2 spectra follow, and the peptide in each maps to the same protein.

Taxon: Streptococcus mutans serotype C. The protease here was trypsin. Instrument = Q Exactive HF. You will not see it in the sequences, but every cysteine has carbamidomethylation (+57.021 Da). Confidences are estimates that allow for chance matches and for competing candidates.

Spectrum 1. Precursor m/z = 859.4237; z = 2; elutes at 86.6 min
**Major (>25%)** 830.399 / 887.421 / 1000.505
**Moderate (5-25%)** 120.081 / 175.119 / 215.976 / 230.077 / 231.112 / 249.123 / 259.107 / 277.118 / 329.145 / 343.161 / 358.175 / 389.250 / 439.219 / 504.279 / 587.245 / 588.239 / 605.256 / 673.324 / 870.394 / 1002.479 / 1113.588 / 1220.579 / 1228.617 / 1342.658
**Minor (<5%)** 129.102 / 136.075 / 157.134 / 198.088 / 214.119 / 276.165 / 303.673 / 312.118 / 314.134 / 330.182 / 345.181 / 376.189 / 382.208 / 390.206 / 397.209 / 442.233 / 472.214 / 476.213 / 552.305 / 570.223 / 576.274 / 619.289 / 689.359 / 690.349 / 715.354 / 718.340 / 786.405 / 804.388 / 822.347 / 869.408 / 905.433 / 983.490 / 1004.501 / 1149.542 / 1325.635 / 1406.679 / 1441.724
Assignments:
immonium F	120.081
y1	175.119
internal VN	214.119
internal ND	230.077
a2	249.123
b2-H2O	259.107
y2	276.165
b2	277.118
internal VND	329.145
internal NDI	343.161
b3-H2O	358.175
b3	376.189
internal LGPN	382.208
y3	389.250
internal VNDI	442.233
b4-H2O	472.214
internal FVND	476.213
y4	504.279
b5-H2O	587.245
b5	605.256
a6	690.349
b6	718.340
y7	830.399
y8-H2O	869.408
y8-NH3	870.394
y8	887.421
y9	1000.505
y10	1113.588
y11	1228.617
y12-NH3	1325.635
y12	1342.658
y13	1441.724
Putative peptide: EFVNDILGPNDDITR (99%)

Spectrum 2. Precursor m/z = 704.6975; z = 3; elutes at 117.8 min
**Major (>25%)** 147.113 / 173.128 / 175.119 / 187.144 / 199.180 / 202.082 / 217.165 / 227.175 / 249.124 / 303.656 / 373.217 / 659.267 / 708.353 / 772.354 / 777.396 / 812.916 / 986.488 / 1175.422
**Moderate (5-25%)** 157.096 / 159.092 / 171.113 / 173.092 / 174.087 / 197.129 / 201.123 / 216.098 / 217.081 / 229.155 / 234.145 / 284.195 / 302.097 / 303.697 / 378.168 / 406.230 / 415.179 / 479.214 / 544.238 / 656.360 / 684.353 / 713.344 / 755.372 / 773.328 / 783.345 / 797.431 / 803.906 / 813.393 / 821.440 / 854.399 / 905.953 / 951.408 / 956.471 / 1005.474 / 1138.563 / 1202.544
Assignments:
y1	147.113
a2	199.180
b2	227.175
y2	234.145
b3	284.195
internal DEG	302.097
y6-NH3++	378.168
internal DEGL	415.179
y4	544.238
a7	656.360
y5	659.267
b7	684.353
y6-CH4SO	708.353
y6	772.354
b8	797.431
y7-CH4SO	821.440
y16-H2O++	905.953
y8	986.488
y10-CH4SO	1138.563
y10	1202.544
Putative peptide: LIGVDEGLISETLIDM(ox)YSK (99%)

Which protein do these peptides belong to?
L-threonine dehydratase (ilvA, A0AAX1K1M0).

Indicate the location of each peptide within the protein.
LIGVDEGLISETLIDMYSK (258-276), EFVNDILGPNDDITR (348-362).

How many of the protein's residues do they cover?
covered=34; length=416 residues; coverage=8%